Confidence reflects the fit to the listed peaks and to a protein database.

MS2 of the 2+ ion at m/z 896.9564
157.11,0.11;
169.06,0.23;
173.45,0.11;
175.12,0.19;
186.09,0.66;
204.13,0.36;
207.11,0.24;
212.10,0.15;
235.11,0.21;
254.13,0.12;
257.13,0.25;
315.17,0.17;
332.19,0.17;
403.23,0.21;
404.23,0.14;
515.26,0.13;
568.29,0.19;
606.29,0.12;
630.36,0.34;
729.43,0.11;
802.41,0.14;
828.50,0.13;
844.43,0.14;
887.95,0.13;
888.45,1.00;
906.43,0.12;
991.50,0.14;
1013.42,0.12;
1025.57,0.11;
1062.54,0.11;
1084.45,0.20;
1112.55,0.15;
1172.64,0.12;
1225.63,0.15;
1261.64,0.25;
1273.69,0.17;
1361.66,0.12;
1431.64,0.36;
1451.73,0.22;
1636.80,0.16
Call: RNAPEIYFAGQNISGR - 50%; else RNAPEIYFAGQNLSGR - 50%
Fragment annotation for the first candidate: [(157.11, "y1-18"), (175.12, "y1"), (254.13, "b2-17"), (257.13, "internal-AGQ"), (315.17, "internal-NIS"), (568.29, "b5"), (802.41, "y8"), (844.43, "b7"), (887.95, "precursor-18^2"), (888.45, "precursor-17^2"), (991.50, "b8"), (1062.54, "b9"), (1112.55, "y10"), (1225.63, "y11"), (1361.66, "b12"), (1451.73, "y13"), (1636.80, "y15")]

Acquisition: Sample origin: Fusobacterium nucleatum subsp. nucleatum ATCC 23726. The proteins were cleaved with trypsin. MS instrument: Orbitrap Fusion | fragmentation: HCD.